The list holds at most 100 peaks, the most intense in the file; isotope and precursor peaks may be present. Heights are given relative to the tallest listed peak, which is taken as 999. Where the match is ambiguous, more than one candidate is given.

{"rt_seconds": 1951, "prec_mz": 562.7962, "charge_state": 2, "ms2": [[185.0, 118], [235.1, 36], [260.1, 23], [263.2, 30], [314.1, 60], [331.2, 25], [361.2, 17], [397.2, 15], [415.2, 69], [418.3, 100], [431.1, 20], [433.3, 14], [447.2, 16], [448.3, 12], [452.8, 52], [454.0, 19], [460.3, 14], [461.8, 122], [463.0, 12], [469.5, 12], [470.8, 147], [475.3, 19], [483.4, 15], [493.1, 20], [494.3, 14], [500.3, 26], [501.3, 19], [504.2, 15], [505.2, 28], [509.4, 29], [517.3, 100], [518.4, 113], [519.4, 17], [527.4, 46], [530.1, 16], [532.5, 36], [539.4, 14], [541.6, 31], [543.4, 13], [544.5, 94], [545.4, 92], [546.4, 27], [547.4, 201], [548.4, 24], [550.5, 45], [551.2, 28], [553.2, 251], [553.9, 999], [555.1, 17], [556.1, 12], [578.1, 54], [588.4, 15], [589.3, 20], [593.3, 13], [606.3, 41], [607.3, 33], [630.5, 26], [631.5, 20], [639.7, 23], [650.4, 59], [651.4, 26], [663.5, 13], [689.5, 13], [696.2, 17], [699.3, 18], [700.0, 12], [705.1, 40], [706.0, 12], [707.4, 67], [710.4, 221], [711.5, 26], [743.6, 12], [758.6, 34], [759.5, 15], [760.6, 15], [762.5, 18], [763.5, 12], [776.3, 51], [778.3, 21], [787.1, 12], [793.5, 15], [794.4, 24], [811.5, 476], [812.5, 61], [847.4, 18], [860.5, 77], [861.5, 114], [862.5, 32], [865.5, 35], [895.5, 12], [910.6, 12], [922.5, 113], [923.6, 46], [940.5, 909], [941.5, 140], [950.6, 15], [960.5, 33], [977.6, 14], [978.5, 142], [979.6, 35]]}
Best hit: AIETYESAIK [confident, 99%]
Molecular formula: C50H81N11O18
Monoisotopic mass: 1123.5761 Da
Precursor mass error: +1.5 ppm
Intensity explained: 66%
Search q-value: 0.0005
Neutral mass: 1123.578 Da
Peak labels:
y(2) 260.1
y(3) 331.2
y(4) 418.3
y(5) 547.4
y(6) 710.4
y(7) 811.5
y(8) 940.5
y(8)(2+) 470.8
y(9)(2+) 527.4
b(2) 185.0
b(3) 314.1
b(4) 415.2
b(6) 707.4
b(8) 865.5
b(9) 978.5
y(8)-H2O 922.5
y(8)-H2O(2+) 461.8
y(9)-H2O(2+) 518.4
b(7)-H2O 776.3
b(9)-H2O 960.5
parent-H2O(2+) 553.9
y(5) M+1 548.4
y(6) M+1 711.5
y(7) M+1 812.5
y(8) M+1 941.5
b(9) M+1 979.6

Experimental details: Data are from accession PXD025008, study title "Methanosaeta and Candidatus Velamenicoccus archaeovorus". The sample: run type: fraction series; organism: Methanosaeta and Candidatus Velamenicoccus archaeovorus (enrichment culture); material: cells; medium: methanogenic medium with limonene as carbon source; extract: 10 000 S pellet (10kS cells); fraction: gel slice 10. The protease here was trypsin. Setup: LTQ Orbitrap Velos, CID. MS2 resolution: low (0.5 m/z tolerance).